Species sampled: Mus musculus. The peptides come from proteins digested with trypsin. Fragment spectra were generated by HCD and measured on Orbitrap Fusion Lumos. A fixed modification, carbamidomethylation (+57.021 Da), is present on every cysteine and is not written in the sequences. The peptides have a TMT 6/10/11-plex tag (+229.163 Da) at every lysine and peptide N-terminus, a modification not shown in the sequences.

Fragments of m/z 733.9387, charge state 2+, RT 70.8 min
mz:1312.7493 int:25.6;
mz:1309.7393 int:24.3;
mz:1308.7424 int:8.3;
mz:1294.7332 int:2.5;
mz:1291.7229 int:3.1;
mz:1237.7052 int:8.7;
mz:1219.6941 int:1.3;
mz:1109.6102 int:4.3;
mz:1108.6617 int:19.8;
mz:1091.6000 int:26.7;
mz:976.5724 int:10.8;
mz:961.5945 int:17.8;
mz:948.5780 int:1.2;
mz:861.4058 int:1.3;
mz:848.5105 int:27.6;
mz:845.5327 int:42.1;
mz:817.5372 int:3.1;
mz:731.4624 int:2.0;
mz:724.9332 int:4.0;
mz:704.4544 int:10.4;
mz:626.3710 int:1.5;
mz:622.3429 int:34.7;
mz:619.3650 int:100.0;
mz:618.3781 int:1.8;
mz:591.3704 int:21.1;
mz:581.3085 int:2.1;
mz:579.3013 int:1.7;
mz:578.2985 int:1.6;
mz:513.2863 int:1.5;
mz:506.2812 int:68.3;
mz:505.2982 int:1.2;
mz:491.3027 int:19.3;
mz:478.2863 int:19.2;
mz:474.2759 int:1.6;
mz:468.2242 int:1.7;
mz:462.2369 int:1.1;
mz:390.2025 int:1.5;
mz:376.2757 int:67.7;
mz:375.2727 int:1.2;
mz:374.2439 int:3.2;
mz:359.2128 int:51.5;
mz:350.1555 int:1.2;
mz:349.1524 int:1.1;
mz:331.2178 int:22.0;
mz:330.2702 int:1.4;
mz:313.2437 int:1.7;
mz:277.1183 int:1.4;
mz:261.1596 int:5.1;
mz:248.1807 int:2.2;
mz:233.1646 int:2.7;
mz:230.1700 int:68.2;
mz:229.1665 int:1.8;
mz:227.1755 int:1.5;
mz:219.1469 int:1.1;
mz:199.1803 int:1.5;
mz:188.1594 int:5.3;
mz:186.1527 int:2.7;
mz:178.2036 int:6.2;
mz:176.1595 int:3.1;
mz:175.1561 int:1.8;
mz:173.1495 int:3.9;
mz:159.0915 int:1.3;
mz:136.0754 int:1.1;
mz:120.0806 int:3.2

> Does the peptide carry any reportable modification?
No, none to report.

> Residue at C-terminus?
It is lysine (K).

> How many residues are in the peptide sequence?
It has 8 residues.

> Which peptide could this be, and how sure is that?
EFLILMDK
Estimated probability: 0.99

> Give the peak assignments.
Imm-F (120.0806), int(LI-CO) (199.1803), int(LI) (227.1755), tag ion (230.1700), int(FL-CO) (233.1646), int(FL) (261.1596), a(1) (331.2178), b(1) (359.2128), int(FLI) (374.2439), y(1) (376.2757), y(2)-NH3 (474.2759), a(2) (478.2863), y(2) (491.3027), b(2) (506.2812), a(3) (591.3704), b(3) (619.3650), y(3) (622.3429), precursor-H2O^2 (724.9332), a(5) (817.5372), b(5) (845.5327), y(5) (848.5105), a(6) (948.5780), y(6) (961.5945), b(6) (976.5724), b(7) (1091.6000), y(7) (1108.6617)

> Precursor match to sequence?
Calculated m/z 733.9383 implies an error of +0.6 ppm.